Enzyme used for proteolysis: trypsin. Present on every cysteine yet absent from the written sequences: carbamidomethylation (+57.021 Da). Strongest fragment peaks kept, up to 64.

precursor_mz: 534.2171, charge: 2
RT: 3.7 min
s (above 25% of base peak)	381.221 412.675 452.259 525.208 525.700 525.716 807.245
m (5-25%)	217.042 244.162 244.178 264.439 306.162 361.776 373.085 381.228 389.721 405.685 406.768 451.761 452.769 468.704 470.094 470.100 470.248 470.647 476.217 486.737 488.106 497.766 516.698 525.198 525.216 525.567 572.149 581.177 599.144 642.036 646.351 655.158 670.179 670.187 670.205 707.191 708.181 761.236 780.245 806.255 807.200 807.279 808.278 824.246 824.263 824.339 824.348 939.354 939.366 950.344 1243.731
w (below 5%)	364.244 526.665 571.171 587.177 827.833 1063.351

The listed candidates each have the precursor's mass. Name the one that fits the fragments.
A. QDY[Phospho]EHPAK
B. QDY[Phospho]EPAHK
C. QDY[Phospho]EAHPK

Answer: C
Matched b and y ions per candidate: 4 for A, 4 for B and 7 for C.

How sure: 99%
Marked peaks:
244.162  y2
381.221  y3
412.675  y6(2+)
452.259  y4
470.094  b3-NH3
488.106  DY[Phospho]E internal
525.208  parent-H2O(2+)
525.700  parent-NH3(2+)
581.177  Y[Phospho]EAH internal
599.144  b4-NH3
670.179  b5-NH3
806.255  b6-H2O
807.245  b6-NH3
824.263  b6
824.339  y6
939.366  y7